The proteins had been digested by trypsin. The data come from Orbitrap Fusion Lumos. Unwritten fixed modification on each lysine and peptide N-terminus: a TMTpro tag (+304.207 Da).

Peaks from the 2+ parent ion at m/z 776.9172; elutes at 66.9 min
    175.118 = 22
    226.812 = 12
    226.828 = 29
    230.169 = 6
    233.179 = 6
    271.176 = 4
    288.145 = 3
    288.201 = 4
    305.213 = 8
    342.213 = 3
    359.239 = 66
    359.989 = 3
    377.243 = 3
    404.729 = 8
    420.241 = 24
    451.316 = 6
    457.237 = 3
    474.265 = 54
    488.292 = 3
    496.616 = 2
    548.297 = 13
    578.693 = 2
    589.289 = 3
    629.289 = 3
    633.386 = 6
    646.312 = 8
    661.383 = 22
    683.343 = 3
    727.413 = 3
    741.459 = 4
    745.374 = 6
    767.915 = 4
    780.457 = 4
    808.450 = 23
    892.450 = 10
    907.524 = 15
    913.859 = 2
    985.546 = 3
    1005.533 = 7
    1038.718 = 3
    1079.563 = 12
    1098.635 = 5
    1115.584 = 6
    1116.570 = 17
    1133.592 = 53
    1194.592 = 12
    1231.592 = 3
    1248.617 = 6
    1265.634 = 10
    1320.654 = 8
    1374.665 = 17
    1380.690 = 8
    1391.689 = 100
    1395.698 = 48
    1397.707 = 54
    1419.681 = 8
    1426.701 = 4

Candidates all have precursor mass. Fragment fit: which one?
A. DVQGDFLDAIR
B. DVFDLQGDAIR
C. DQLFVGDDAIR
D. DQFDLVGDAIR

C, DQLFVGDDAIR. b and y ions matched in the spectrum: 9 for A, 9 for B, 18 for C and 11 for D.

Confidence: 99%
Assignments:
175.118	y1
288.201	y2
359.239	y3
474.265	y4
589.289	y5
646.312	y6
745.374	y7
892.450	y8
1005.533	y9
1133.592	y10
420.241	b1
548.297	b2
661.383	b3
808.450	b4
907.524	b5
1079.563	b7
1194.592	b8
1265.634	b9
271.176	y2-NH3
342.213	y3-NH3
457.237	y4-NH3
629.289	y6-NH3
1115.584	y10-H2O
1116.570	y10-NH3
633.386	a3
780.457	a4
767.915	prec-H2O^2+
305.213	intact tag